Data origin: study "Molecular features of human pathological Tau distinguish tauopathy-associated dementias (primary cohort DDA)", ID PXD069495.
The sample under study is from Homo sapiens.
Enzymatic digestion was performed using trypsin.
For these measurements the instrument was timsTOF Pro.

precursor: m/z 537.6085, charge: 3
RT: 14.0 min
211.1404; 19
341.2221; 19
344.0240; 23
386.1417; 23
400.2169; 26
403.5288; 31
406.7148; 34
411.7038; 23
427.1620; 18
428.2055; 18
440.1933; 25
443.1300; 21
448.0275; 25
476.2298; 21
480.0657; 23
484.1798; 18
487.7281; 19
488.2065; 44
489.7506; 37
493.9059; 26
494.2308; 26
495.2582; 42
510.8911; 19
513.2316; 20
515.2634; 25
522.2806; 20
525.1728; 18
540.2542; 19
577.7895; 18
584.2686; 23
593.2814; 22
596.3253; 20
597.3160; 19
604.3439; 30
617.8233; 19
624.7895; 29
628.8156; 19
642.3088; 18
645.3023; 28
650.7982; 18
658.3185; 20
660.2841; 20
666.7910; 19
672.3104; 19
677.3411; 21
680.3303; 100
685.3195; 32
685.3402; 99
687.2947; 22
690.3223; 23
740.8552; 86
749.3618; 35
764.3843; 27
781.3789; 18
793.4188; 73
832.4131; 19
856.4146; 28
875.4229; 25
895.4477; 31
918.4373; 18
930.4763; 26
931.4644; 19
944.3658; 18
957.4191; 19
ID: IQGGTSHHLGQNFSK, 99%
Modified residues: none; Error: +4.7 ppm; Share of listed intensity explained: 28%; Bonds covered: 7 of 14; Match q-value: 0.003; Protein: Bifunctional glutamate/proline--tRNA ligase (EPRS1, P07814); Position in protein: 1236-1250; Termini: one end was not made by the enzyme; Order not fixed by the main ion series: G3-T5, S6-H7, G10-Q11, N12-K15
Peak identities: 495.2582 (y4), 577.7895 (y10++), 680.3303 (y6), 685.3402 (y13++), 740.8552 (y14-NH3++), 749.3618 (y14++), 793.4188 (y7), 930.4763 (y8), 931.4644 (b9)